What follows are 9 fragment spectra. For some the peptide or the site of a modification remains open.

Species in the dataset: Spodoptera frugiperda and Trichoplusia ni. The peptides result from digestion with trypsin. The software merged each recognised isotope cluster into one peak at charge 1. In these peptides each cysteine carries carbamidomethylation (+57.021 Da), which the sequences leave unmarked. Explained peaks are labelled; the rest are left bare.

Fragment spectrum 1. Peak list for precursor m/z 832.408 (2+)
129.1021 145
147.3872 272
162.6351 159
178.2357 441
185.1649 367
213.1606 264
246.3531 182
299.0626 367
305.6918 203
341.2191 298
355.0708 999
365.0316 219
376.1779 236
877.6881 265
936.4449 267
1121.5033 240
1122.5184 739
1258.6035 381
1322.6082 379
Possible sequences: none found

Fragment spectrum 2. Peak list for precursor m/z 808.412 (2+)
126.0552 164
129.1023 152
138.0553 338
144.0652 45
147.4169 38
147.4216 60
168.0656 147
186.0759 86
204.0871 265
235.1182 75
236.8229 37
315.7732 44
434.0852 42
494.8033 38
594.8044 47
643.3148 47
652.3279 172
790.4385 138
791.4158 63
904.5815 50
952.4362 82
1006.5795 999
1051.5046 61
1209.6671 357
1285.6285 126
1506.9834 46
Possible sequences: no peptide assigned

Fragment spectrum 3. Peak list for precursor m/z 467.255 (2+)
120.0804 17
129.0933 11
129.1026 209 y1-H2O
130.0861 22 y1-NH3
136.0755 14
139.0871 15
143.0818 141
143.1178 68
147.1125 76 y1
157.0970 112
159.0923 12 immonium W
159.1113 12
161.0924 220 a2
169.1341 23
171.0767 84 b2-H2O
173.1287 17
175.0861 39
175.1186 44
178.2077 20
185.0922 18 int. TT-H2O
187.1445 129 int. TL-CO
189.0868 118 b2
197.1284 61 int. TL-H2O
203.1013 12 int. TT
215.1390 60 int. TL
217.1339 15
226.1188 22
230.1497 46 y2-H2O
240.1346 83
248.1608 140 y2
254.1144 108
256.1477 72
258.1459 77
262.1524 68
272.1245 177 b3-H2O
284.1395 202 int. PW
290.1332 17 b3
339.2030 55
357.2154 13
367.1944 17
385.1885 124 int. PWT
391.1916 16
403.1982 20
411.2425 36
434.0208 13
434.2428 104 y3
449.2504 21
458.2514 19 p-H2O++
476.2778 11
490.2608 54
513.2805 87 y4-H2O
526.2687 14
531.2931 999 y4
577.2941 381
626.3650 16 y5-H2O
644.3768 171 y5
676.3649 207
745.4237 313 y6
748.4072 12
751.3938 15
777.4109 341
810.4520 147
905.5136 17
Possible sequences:
* STTLPWTK, 95%
Matched intensity: 59%

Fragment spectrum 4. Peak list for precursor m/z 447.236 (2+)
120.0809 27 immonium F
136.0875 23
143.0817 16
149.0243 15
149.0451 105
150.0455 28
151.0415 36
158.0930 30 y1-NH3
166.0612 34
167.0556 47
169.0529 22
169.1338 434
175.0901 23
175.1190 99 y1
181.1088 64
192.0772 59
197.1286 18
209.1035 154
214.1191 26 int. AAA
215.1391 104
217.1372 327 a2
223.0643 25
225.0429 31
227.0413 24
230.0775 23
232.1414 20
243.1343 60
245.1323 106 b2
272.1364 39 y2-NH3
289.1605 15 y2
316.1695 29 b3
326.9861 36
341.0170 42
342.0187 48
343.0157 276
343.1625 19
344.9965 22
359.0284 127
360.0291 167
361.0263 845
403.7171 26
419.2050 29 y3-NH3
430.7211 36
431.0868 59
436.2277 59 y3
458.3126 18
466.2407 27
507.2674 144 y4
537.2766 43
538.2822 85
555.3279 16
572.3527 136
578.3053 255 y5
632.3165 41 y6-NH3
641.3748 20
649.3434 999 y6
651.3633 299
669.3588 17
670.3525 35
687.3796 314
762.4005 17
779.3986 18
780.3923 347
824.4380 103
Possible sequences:
* LMAAAFNR, 99%
Matched intensity: 33%

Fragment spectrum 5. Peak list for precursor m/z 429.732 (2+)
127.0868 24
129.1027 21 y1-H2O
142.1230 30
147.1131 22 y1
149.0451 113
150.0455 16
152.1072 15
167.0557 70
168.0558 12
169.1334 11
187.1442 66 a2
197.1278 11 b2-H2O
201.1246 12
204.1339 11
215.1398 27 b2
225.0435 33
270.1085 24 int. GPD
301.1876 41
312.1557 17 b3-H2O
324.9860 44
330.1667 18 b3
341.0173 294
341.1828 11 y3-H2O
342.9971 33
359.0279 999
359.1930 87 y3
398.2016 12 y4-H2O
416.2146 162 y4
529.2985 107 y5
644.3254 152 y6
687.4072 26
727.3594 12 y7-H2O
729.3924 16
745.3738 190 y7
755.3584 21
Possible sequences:
* LTDIGPDK, 98%
Matched intensity: 34%

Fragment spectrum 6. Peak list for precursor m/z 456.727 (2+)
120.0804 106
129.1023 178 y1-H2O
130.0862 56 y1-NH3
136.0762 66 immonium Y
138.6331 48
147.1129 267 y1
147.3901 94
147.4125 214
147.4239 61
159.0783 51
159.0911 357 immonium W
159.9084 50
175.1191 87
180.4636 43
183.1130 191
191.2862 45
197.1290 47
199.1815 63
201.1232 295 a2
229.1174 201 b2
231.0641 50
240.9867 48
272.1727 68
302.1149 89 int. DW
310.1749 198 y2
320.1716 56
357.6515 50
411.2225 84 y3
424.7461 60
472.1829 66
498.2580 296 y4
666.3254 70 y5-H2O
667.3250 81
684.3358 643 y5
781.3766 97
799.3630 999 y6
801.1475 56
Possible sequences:
* LDWSTYK, 98%
Matched intensity: 69%

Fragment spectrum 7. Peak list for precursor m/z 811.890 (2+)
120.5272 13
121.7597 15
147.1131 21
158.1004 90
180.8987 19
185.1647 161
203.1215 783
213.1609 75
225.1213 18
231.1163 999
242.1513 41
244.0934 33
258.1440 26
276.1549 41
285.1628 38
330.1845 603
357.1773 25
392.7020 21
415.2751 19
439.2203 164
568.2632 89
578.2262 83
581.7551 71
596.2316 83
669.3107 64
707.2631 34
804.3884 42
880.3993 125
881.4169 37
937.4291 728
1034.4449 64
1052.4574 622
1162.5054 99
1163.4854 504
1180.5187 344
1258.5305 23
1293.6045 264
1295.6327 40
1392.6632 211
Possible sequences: no confident match

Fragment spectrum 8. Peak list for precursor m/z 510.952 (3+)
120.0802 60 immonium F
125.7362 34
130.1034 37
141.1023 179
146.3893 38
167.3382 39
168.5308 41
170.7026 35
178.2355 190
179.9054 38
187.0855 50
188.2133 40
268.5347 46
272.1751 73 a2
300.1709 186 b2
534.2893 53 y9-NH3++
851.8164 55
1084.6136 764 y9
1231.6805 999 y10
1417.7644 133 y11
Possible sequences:
* LWFPISEDIVRR, 40%

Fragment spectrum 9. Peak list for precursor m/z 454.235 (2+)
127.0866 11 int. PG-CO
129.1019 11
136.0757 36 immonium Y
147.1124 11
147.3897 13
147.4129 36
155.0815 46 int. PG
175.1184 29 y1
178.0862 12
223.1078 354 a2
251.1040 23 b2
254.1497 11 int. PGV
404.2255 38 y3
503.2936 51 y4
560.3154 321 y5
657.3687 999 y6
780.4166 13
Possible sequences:
* SYPGVQTR, 90%
Matched intensity: 95%